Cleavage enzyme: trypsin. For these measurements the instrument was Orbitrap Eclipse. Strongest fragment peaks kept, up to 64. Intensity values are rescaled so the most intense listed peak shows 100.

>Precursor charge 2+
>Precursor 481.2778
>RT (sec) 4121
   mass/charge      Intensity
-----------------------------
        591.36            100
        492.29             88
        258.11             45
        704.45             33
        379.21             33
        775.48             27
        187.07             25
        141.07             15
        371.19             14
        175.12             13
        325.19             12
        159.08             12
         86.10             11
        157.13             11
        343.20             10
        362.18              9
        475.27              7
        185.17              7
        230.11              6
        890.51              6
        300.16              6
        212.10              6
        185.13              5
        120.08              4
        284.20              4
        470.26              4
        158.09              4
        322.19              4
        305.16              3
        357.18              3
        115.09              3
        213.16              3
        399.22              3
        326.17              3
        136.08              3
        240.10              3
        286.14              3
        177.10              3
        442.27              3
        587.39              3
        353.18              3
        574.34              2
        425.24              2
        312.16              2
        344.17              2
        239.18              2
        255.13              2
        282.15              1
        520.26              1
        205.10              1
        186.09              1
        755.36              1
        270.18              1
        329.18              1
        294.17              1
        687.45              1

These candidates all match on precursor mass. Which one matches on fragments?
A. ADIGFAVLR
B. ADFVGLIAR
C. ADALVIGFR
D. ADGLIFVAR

Result: C, ADALVIGFR.

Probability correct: 0.99
Explained peaks:
- 175.12: y1
- 322.19: y2
- 379.21: y3
- 492.29: y4
- 591.36: y5
- 704.45: y6
- 775.48: y7
- 890.51: y8
- 187.07: b2
- 258.11: b3
- 371.19: b4
- 470.26: b5
- 158.09: y1-NH3
- 305.16: y2-NH3
- 362.18: y3-NH3
- 475.27: y4-NH3
- 574.34: y5-NH3
- 240.10: b3-H2O
- 353.18: b4-H2O
- 159.08: a2
- 230.11: a3
- 343.20: a4
- 442.27: a5
- 157.13: int AL-CO
- 177.10: int GF-CO
- 185.13: int AL
- 185.17: int LV-CO
- 205.10: int GF
- 213.16: int LV
- 270.18: int VIG
- 284.20: int ALV
- 300.16: int DAL
- 399.22: int DALV
- 86.10: imm L/I
- 120.08: imm F